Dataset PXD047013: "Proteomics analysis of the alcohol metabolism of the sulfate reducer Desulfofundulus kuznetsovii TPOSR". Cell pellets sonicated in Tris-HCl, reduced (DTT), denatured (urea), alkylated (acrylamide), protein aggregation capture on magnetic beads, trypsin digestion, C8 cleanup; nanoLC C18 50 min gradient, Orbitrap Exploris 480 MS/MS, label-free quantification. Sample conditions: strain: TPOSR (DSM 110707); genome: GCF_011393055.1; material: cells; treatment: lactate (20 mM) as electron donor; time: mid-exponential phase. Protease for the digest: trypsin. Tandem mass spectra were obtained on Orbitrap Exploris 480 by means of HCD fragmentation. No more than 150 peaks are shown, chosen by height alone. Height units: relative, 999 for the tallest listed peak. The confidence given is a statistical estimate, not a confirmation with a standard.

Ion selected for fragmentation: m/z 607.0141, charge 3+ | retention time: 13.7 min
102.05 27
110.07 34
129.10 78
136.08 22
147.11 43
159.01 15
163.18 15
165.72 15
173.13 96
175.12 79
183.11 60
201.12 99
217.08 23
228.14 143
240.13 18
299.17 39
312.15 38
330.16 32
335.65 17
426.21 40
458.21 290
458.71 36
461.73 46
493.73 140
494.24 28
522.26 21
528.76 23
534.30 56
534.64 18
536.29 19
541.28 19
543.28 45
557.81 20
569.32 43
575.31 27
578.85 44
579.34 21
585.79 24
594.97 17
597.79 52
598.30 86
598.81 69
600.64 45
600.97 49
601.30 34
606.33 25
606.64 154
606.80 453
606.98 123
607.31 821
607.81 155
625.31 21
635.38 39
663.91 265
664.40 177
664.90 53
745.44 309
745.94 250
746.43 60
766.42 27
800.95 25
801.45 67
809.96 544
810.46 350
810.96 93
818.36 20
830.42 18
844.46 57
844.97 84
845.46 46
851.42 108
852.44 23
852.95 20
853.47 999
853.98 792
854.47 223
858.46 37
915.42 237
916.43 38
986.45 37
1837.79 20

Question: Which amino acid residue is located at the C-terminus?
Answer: Arginine, R.

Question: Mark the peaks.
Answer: E immonium (102.05) | Y immonium (136.08) | a2 (173.13) | y1 (175.12) | b2-H2O (183.11) | b2 (201.12) | int. SE (217.08) | int. GLQ (299.17) | b3-H2O (312.15) | b3 (330.16) | y14^3 (569.32) | y9^2 (578.85) | y9^2 13C (579.34) | y11^2 (663.91) | y11^2 13C (664.40) | y11^2 13C2 (664.90) | y12^2 (745.44) | y12^2 13C (745.94) | y13-H2O^2 (800.95) | y13-NH3^2 (801.45) | y13^2 (809.96) | y13^2 13C (810.46) | y13^2 13C2 (810.96) | y14-H2O^2 (844.46) | y14-NH3^2 (844.97) | y14-NH3^2 13C (845.46) | y14^2 (853.47) | y14^2 13C (853.98) | y14^2 13C2 (854.47)

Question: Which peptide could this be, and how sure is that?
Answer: ISEYGLQLREKQKAR (prob. 99%)